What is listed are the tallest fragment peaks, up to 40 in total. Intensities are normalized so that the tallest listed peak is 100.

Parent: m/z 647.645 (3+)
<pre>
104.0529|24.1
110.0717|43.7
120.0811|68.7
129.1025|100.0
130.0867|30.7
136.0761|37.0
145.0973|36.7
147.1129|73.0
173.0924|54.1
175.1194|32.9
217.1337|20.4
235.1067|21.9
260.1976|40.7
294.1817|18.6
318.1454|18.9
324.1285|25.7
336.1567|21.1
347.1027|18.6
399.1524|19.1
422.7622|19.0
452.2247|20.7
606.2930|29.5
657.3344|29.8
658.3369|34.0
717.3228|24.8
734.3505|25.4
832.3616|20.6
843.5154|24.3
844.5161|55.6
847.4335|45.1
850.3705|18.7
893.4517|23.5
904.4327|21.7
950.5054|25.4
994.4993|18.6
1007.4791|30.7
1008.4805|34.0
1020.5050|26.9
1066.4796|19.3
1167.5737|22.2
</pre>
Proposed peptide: DAHKPGEDPFLQC(+57.02)ADIK
Estimated confidence: 98%
Also possible: none close
Monoisotopic mass: 1939.9098 Da | Explained intensity: 51% | Bonds covered: 9 of 16 | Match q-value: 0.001 | Precursor neutral mass: 1939.913 Da
Fragment matches: 147.1129 y1, 260.1976 y2, 734.3505 y6, 847.4335 y7, 994.4993 y8, 324.1285 b3, 452.2247 b4, 606.2930 b6, 850.3705 b8, 129.1025 y1-H2O, 130.0867 y1-NH3, 904.4327 y16-H2O++, 717.3228 b7-H2O, 832.3616 b8-H2O, 347.1027 int(C(+57.02)AD), 399.1524 int(PGED), 110.0717 imm(H), 120.0811 imm(F)

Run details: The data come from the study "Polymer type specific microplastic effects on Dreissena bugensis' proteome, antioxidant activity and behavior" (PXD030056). Species sampled: Dreissena rostriformis bugensis. Sample conditions: material: digestive gland. Proteolysis was carried out with trypsin. Instrument: Q Exactive HF-X.